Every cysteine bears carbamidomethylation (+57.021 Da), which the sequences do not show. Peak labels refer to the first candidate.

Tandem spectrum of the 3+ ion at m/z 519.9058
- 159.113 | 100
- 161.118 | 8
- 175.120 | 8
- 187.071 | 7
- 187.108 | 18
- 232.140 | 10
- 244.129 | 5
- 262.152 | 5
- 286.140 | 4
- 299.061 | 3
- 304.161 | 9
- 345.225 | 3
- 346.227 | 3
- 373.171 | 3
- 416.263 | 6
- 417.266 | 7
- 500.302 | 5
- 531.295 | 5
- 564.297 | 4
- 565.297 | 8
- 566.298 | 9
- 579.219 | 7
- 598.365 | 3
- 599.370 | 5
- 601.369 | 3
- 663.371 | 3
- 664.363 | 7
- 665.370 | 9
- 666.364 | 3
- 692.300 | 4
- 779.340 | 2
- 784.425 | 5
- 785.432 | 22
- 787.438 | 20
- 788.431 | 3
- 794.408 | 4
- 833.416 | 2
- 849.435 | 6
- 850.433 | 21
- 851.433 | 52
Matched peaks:
ion	m/z
y1 +R	175.120
y2 +E	304.161
y4 +CD	579.219
y5 +I	692.300
y6 +S	779.340
b5	531.295
Best hit: KPASFM[+15.9949]TSICDER
How sure: 90%
Elemental formula: C64H104N18O23S2
Monoisotopic mass: 1556.6963 Da
Explained intensity: 9%
Cleavages seen: 6 of 12
Organism: Rattus norvegicus
Neutral mass: 1556.696 Da
Residues the ladder does not order: K1-F5, M6-T7, C10-D11

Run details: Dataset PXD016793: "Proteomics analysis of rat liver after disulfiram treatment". The sample originates from Rattus norvegicus. Sample details: strain: Sprague-Dawley; material: liver; treatment: disulfiram; dose: 100 mg/kg body weight; medium: standard diet; time: 12 weeks. The peptides come from proteins digested with trypsin. The peptide ions were fragmented by HCD; the mass spectrometer was Q Exactive.